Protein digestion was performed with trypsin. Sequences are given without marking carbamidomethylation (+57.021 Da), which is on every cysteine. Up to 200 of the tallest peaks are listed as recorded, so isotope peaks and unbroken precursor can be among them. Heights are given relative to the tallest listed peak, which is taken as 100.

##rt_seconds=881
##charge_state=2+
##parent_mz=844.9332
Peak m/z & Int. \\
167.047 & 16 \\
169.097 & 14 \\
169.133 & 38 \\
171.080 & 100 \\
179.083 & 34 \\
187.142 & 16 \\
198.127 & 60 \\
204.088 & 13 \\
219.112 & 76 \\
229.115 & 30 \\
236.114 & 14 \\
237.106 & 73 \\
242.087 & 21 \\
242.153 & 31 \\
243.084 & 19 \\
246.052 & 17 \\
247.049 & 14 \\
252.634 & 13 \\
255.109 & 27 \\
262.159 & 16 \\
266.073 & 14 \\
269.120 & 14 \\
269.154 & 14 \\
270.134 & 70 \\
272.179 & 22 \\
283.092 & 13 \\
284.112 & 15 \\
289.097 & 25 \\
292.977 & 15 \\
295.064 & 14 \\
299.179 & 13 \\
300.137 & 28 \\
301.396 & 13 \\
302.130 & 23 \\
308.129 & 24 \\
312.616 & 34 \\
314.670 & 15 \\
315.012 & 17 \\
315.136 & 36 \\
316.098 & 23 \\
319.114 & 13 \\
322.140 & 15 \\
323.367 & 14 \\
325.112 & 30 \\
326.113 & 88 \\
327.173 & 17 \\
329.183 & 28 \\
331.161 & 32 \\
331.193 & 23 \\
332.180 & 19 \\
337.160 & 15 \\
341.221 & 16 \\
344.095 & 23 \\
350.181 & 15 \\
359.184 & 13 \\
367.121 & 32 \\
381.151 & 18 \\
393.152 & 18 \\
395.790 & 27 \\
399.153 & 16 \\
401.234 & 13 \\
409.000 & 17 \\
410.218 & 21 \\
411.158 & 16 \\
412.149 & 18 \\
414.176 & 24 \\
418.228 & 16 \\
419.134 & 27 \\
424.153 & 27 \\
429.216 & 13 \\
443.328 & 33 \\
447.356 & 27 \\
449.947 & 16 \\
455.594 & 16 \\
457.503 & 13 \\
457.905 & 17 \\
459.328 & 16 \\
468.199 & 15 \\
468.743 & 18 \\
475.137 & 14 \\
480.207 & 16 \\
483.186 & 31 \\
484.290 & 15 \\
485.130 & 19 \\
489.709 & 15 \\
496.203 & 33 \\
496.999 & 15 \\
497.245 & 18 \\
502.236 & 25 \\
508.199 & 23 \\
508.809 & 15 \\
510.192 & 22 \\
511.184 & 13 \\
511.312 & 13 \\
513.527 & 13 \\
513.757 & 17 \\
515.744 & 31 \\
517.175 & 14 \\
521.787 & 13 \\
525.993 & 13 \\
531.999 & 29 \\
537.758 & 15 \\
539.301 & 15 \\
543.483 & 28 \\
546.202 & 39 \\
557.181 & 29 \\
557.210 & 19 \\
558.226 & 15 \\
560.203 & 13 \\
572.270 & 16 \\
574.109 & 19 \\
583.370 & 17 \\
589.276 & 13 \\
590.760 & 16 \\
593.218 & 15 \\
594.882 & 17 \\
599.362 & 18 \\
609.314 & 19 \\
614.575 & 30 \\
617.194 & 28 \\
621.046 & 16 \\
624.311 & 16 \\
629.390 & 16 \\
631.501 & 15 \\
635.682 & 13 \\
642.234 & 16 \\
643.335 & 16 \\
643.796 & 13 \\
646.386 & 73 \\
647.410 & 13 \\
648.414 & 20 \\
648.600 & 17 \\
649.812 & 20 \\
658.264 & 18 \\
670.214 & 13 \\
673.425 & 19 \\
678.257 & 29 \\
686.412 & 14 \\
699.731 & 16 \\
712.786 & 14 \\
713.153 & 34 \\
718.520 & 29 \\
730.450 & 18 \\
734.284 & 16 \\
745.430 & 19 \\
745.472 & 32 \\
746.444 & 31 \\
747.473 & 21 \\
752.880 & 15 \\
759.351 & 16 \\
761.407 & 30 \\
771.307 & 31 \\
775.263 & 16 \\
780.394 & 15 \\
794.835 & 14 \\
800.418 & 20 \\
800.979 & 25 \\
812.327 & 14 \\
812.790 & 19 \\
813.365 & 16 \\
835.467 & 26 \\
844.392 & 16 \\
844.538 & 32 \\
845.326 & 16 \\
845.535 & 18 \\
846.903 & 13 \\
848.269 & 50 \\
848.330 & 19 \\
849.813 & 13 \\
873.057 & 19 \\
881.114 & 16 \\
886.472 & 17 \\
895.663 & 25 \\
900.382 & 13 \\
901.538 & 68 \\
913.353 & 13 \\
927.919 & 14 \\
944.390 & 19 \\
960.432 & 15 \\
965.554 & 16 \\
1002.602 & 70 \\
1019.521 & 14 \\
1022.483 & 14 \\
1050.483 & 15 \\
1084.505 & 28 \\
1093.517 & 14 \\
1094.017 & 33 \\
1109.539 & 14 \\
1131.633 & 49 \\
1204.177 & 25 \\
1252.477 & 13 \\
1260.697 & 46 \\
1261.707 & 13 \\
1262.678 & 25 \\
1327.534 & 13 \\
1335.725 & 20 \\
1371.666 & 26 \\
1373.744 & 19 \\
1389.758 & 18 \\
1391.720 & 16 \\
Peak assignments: b4-H2O+ at 411.158; b4-NH3+ at 412.149; y6+ at 646.386; y9+ at 901.538; b9+ at 944.390; y10+ at 1002.602; y11+ at 1131.633; y12+ at 1260.697; y12+ isotope at 1261.707
Potential peptides:
1) NGQEEETGVVSTGLIR (high)
Monoisotopic mass: 1687.8377 Da | Precursor error: +8.4 ppm | Intensity explained: 8% | Bond coverage: 6 of 15 | Neutral mass: 1687.852 Da | Order taken from the database: N1-E4, G8-V9, S11-R16